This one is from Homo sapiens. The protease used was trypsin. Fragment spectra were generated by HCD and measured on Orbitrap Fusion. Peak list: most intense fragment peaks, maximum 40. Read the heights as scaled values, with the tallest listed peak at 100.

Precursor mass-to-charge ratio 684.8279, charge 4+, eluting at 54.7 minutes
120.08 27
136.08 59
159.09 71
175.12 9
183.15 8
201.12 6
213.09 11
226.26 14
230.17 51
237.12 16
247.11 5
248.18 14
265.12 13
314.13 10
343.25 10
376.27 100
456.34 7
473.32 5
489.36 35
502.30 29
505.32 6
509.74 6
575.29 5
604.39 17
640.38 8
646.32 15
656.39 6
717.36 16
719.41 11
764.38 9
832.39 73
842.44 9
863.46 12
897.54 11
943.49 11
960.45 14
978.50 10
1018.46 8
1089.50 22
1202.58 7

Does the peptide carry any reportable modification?
Yes, the peptide is modified: a TMT 6/10/11-plex tag on the N-terminus and a TMT 6/10/11-plex tag on K20.

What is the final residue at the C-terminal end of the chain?
Lysine, symbol K.

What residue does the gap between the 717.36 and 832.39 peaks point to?
The distance between the peaks is 115.03, which fits the residue mass of aspartate (D), 115.03.

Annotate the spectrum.
136.08 (imm(Y)), 159.09 (imm(W)), 230.17 (tag ion), 237.12 (int YT-28), 247.11 (int YT-18), 265.12 (int YT), 376.27 (y1), 489.36 (y2), 575.29 (b3), 604.39 (y3), 646.32 (b4), 717.36 (b5), 719.41 (y4), 832.39 (b6), 863.46 (y6), 978.50 (y7), 1018.46 (b7), 1089.50 (b8), 1202.58 (b9)

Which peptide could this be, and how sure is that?
  (+229.16)-EESAADWALYTYEDGSDDLK(+229.16) [confident]

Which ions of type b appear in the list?
b3, b4, b5, b6, b7, b8 and b9.